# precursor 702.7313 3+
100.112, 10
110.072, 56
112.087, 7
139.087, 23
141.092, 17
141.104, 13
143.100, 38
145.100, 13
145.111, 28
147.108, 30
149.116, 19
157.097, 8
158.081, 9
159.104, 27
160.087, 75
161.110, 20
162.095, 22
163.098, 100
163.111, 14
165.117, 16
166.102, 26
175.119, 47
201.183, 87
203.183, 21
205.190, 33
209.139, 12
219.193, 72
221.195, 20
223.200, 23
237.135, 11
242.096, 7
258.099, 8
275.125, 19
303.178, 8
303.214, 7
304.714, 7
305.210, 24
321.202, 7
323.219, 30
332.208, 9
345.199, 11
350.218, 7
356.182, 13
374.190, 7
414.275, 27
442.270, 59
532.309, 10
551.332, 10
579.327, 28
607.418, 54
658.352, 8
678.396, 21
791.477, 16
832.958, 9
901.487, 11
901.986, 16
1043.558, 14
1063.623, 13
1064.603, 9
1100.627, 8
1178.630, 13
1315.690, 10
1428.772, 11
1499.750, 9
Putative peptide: (itraq8)-HHVLHDQNVDK(itraq8)R (99%)
Modifications: an iTRAQ 8-plex tag on the N-terminus and an iTRAQ 8-plex tag on K11
Chemical formula: C77[13C]14H148N30[15N]2O25
Monoisotopic mass: 2105.1704 Da
Precursor mass error: +0.8 ppm
Bonds covered: 8 of 11
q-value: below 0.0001
Order taken from the database: Q7-D10
Fragment annotation: y1 175.119, y2 607.418, y6 1063.623, y6++ 532.309, y7 1178.630, y8 1315.690, y8++ 658.352, y9 1428.772, y11++ 832.958, b1 442.270, b2 579.327, b3 678.396, b4 791.477, b6 1043.558, b10 1499.750, a1 414.275, a2 551.332, int HVL 350.218, imm(H) 110.072, imm(R-NH3) 112.087, whole tag 305.210

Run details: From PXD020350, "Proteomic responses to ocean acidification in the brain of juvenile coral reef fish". Taxon: Acanthochromis polyacanthus. Sample details: material: whole brain; time: juvenile, 5 weeks old; extract: protein, tryptic peptides, SCX fractionated; mixed channels: control and elevated CO2 (short-term, long-term, inter-generational) for sensitive and tolerant parental phenotypes. The proteins had been digested by trypsin. These spectra were measured on Q Exactive HF.